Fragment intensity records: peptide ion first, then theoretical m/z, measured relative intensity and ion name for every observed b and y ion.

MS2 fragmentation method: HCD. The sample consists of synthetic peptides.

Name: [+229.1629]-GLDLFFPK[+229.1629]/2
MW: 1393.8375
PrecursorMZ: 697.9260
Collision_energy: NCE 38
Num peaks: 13
287.192 140 b_1
376.276 170 y_1
400.276 120 b_2
473.328 999 y_2
515.303 749 b_3
620.397 240 y_3
628.387 280 b_4
767.465 110 y_4
775.455 370 b_5
880.549 140 y_5
922.524 220 b_6
995.576 40 y_6
1108.660 20 y_7

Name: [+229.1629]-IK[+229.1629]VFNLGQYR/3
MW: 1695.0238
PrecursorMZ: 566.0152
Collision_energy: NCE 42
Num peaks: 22
175.119 679 y_1
338.182 100 y_2
343.254 300 b_1
350.760 490 b_2(2+)
400.294 430 b_3(2+)
466.241 40 y_3
473.828 340 b_4(2+)
523.262 220 y_4
530.850 999 b_5(2+)
587.392 180 b_6(2+)
615.902 320 b_7(2+)
636.346 150 y_5
677.396 240 y_9(2+)
679.932 150 b_8(2+)
700.512 40 b_2
750.389 170 y_6
799.581 20 b_3
897.458 190 y_7
946.649 10 b_4
996.526 140 y_8
1060.692 30 b_5
1173.776 10 b_6

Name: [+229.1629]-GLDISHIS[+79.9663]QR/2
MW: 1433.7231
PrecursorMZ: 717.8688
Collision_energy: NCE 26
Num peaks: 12
175.119 669 y_1
287.192 80 b_1
303.178 260 y_2
400.276 999 b_2
426.742 80 b_6(2+)
470.176 40 y_3
515.303 769 b_3
628.387 130 b_4
715.419 140 b_5
852.478 130 b_6
920.435 50 y_7
965.562 70 b_7

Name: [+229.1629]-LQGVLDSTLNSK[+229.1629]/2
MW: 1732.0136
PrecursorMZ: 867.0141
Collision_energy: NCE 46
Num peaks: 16
343.254 999 b_1
376.276 330 y_1
463.308 320 y_2
471.313 689 b_2
528.334 809 b_3
577.351 210 y_3
627.403 340 b_4
690.435 80 y_4
740.487 90 b_5
791.482 30 y_5
855.514 240 b_6
878.514 70 y_6
942.546 60 b_7
993.541 20 y_7
1043.593 20 b_8
1106.625 20 y_8

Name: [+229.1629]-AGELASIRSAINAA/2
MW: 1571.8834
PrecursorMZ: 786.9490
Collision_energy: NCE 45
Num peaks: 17
161.092 50 y_2
301.207 430 b_1
358.229 470 b_2
487.271 999 b_3
514.309 160 b_8(2+)
543.817 90 y_11(2+)
593.343 120 b_10(2+)
600.355 839 b_4
671.393 909 b_5
702.389 80 y_7
758.425 959 b_6
815.473 80 y_8
871.509 190 b_7
902.505 130 y_9
973.543 70 y_10
1086.627 150 y_11
1272.691 150 y_13

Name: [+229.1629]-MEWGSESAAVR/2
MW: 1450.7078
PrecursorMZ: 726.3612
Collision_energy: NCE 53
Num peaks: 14
175.119 999 y_1
274.187 90 y_2
345.224 90 y_3
361.211 589 b_1
416.262 70 y_4
490.253 799 b_2
503.294 130 y_5
632.336 30 y_6
676.333 220 b_3
733.354 320 b_4
776.390 50 y_8
820.386 180 b_5
949.429 70 b_6
1036.461 30 b_7

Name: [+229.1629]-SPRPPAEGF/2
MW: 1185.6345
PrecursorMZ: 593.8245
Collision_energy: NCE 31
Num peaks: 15
166.086 230 y_1
223.108 230 y_2
317.202 490 b_1
352.150 40 y_3
382.734 20 b_5(2+)
418.253 90 b_6(2+)
482.774 999 b_7(2+)
511.285 260 b_8(2+)
570.356 270 b_3
617.293 939 y_6
773.394 30 y_7
835.499 30 b_6
870.447 779 y_8
964.541 80 b_7
1021.563 40 b_8

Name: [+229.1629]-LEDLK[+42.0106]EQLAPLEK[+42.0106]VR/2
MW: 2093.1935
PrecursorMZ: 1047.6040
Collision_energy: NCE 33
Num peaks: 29
175.119 300 y_1
274.187 60 y_2
343.254 310 b_1
444.293 280 y_3
472.297 320 b_2
564.311 20 b_7(2+)
573.336 50 y_4
587.324 999 b_3
620.853 40 b_8(2+)
656.372 10 b_9(2+)
686.420 10 y_5
700.408 240 b_4
783.472 619 y_6
854.509 390 y_7
870.513 300 b_5
967.594 180 y_8
999.556 290 b_6
1095.652 240 y_9
1127.615 240 b_7
1224.695 230 y_10
1240.699 260 b_8
1311.736 370 b_9
1394.800 130 y_11
1507.884 270 y_12
1521.873 10 b_11
1622.911 90 y_13
1650.915 30 b_12
1751.954 70 y_14
1920.089 20 b_14

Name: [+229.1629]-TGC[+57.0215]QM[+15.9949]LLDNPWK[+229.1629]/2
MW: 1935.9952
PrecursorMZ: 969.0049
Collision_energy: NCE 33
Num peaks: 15
331.218 150 b_1
376.276 529 y_1
388.239 50 b_2
548.270 110 b_3
562.355 90 y_2
659.408 689 y_3
676.329 180 b_4
773.451 999 y_4
823.364 70 b_5
888.478 200 y_5
1001.562 160 y_6
1049.532 30 b_7
1114.646 90 y_7
1164.559 280 b_8
1278.602 110 b_9

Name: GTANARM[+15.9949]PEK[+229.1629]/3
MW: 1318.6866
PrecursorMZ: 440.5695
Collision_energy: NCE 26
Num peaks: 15
159.076 130 b_2
301.689 90 y_3(2+)
344.156 10 b_4
359.669 10 b_7(2+)
375.207 10 y_4(2+)
376.276 150 y_1
415.194 10 b_5
453.257 180 y_5(2+)
488.776 320 y_6(2+)
505.318 30 y_2
545.797 629 y_7(2+)
571.295 10 b_6
581.316 999 y_8(2+)
602.371 140 y_3
718.330 20 b_7

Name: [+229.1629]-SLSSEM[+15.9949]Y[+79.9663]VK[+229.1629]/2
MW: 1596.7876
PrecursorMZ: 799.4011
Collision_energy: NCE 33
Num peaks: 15
317.202 569 b_1
376.276 999 y_1
430.286 569 b_2
475.344 240 y_2
517.318 410 b_3
604.350 260 b_4
733.393 480 b_5
865.409 140 y_4
880.428 100 b_6
994.452 30 y_5
1081.484 140 y_6
1123.458 110 b_7
1168.516 170 y_7
1222.526 180 b_8
1281.600 100 y_8

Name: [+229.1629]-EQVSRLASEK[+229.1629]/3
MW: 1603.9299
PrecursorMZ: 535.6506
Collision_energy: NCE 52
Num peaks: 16
253.163 40 y_2(2+)
359.213 609 b_1
376.276 350 y_1
415.240 90 b_5(2+)
466.790 10 y_6(2+)
487.271 999 b_2
505.318 120 y_2
510.306 10 y_7(2+)
550.817 10 b_8(2+)
586.340 330 b_3
592.350 270 y_3
615.338 30 b_9(2+)
623.869 20 y_9(2+)
663.387 190 y_4
673.372 160 b_4
776.472 70 y_5

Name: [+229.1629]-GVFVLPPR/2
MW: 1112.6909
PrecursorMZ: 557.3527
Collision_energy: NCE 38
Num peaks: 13
175.119 410 y_1
272.172 110 y_2
287.192 240 b_1
369.224 480 y_3
386.260 360 b_2
482.309 140 y_4
533.328 679 b_3
581.377 90 y_5
632.397 999 b_4
728.445 160 y_6
745.481 619 b_5
827.514 30 y_7
842.534 10 b_6